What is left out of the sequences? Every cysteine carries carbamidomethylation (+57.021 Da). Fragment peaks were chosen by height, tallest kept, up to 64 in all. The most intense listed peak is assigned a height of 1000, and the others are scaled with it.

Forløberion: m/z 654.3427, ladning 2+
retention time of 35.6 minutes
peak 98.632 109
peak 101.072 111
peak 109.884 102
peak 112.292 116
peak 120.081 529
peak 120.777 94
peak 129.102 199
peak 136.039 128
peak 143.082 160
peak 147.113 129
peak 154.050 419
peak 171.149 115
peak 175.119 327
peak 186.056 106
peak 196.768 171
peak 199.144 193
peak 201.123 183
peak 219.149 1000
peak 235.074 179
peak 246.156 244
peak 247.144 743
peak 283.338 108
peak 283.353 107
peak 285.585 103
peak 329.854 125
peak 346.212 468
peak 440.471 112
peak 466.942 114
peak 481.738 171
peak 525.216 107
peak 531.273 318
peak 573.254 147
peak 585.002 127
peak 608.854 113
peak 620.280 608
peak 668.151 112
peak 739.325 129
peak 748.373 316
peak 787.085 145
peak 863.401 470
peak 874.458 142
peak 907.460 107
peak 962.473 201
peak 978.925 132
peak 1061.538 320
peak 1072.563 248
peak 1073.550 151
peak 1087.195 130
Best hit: FVVVDKGEVCR [0.99]
Mods: only the fixed ones | Molecular formula: C57H94N16O17S | Calculated mass: 1306.6704 Da | Matched intensity: 55% | Bonds covered: 7 of 10 | Protein match: Starch-binding domain-containing protein 1 (stbd1, A0A8C4GWW7) | Species: Dicentrarchus labrax | Precursor neutral mass: 1306.671 Da | Order not shown by the fragments: F1-V2, G7-E8, V9-C10
Peak identities: 219.149 (a2); 247.144 (b2); 620.280 (y5); 120.081 (F immonium); 863.401 (y7); 346.212 (b3); 175.119 (y1); 1061.538 (y9); 531.273 (y9++); 748.373 (y6); 962.473 (y8); 199.144 (internal-VV); 481.738 (y8++); 874.458 (b8); 171.149 (internal-VV-CO)

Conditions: The sample derives from Dicentrarchus labrax. Recorded for this sample: material: liver; time: 85 days of feeding. The peptides come from proteins digested with trypsin. Analysis was carried out on Q Exactive.